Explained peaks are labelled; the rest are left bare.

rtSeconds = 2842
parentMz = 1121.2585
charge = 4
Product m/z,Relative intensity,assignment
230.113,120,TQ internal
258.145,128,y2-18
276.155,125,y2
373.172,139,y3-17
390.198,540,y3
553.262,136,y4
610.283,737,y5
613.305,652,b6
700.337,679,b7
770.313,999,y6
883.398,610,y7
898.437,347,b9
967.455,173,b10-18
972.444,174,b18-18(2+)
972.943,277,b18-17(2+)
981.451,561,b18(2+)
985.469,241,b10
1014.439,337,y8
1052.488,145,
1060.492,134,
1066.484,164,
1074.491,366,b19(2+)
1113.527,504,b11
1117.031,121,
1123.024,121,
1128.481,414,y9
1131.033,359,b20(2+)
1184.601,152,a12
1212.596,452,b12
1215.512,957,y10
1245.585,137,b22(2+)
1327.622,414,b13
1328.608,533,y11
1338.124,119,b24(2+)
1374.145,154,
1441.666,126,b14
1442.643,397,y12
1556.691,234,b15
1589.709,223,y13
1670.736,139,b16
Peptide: RVGANDSPTSQVDNDNKYWITQGQAM[Oxidation]FNLSNMLC[Carbamidomethyl]GYNEK, confident
Modified residues: oxidation on M26 and carbamidomethylation on C34 | Calculated monoisotopic mass: 4481.0111 Da | Cleavages seen: 27 of 38 | From protein: Cell envelope biogenesis protein OmpA (CLI71_03595, A0A2A6EGI4) | Protein positions: 94-132

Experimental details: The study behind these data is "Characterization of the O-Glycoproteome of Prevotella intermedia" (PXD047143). The origin of the sample is Prevotella intermedia ATCC 25611 = DSM 20706. Sample conditions: strain: ATCC 25611. Protein cleavage by trypsin. MS used: Orbitrap Fusion Lumos.